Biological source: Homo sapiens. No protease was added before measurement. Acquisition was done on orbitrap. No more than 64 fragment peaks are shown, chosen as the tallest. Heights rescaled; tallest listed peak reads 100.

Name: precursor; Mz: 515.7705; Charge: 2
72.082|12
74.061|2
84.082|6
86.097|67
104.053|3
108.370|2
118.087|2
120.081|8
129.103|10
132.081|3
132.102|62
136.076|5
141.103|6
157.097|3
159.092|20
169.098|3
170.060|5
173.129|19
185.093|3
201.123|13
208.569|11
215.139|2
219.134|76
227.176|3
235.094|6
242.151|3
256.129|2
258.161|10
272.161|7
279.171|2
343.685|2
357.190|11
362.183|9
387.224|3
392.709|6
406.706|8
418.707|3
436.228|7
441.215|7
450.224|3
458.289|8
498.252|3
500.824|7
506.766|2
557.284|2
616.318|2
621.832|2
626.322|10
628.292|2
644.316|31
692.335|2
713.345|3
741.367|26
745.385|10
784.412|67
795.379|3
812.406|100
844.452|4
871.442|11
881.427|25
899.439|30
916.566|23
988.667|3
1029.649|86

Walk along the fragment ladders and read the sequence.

For precursor m/z 515.7705 and charge 2+: neutral mass 1029.526 Da.

We read the y series from the C-terminus, starting from water plus a proton (19.018):
y1 132.102: +113.084 = L/I
y2 219.134: +87.032 = S
y4 387.224: +168.090 = a mass that would fit A + P
y ion 745.385: +358.161 = a stretch that the mass alone does not identify
y ion 844.452: +99.067 = V
End of the y ladder to MH+: 186.08 = W

b series, read from the N-terminus, beginning at a proton (1.007):
b ion 557.284: +556.277 = a stretch that the mass alone does not identify
b ion 644.316: +87.032 = S
b ion 741.367: +97.051 = P
b ion 812.406: +71.039 = A
b ion 899.439: +87.033 = S
Taking water and the last b ion from MH+ leaves 113.08 = L/I

Between the cleavages of b 557.284 and y 745.385, by the precursor mass: 271.13 = a mass that would fit D + R

Reading, N- to C-terminus: WV{271.13}SPASL (unresolved stretches are given as masses). Leu and Ile weigh the same, so both are written L.

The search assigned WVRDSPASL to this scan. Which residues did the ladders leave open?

271.13 Da is RD, whose residues add up to 271.128.
Its calculated mass is 1029.524 Da, and the precursor gives 1029.526.

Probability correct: 0.99
Peak identities:
72.082	imm. V
86.097	imm. L/I
132.102	y1
141.103	internal PA-28
157.097	internal SP-28
159.092	imm. W
169.098	internal PA
185.093	internal SP
201.123	y2-18
219.134	y2
256.129	internal SPA
258.161	a2
272.161	y3-18
362.183	b6-18^2
387.224	y4
406.706	b7^2
441.215	b8-18^2
450.224	b8^2
506.766	p-18^2
557.284	b4
616.318	a5
644.316	b5
741.367	b6
745.385	y7
784.412	a7
795.379	b7-17
812.406	b7
844.452	y8
871.442	a8
881.427	b8-18
899.439	b8